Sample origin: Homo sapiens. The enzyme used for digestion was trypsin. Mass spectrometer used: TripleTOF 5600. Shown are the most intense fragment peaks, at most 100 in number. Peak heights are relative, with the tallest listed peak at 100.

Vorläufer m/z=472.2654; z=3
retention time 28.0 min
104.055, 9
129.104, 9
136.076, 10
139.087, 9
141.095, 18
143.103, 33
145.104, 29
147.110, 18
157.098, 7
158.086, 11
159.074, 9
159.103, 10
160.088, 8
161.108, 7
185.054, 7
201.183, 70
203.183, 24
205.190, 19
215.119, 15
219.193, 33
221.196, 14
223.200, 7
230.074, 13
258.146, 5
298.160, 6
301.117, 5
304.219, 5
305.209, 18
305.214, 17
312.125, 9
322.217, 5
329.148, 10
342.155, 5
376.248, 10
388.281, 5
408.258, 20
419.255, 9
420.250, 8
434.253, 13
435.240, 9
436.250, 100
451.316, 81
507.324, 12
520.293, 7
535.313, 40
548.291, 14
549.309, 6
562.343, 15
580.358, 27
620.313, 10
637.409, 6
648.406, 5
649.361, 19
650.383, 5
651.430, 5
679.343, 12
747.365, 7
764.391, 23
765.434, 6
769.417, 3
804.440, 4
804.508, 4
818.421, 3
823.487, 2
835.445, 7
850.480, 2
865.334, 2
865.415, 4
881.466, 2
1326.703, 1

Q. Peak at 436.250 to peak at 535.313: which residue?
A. The gap is 99.063, which matches valine (V), residue mass 99.068.

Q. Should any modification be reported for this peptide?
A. Yes. Reportable: an iTRAQ 8-plex tag on the N-terminus and an iTRAQ 8-plex tag on K7.

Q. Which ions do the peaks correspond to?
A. 451.316 = y1, 580.358 = y2, 436.250 = b1, 535.313 = b2, 649.361 = b3, 764.391 = b4, 562.343 = y2-H2O, 747.365 = b4-NH3, 408.258 = a1, 507.324 = a2, 305.209 = tag ion

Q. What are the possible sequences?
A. [iTRAQ8plex]-MVNDAEK[iTRAQ8plex]
Conf.: confident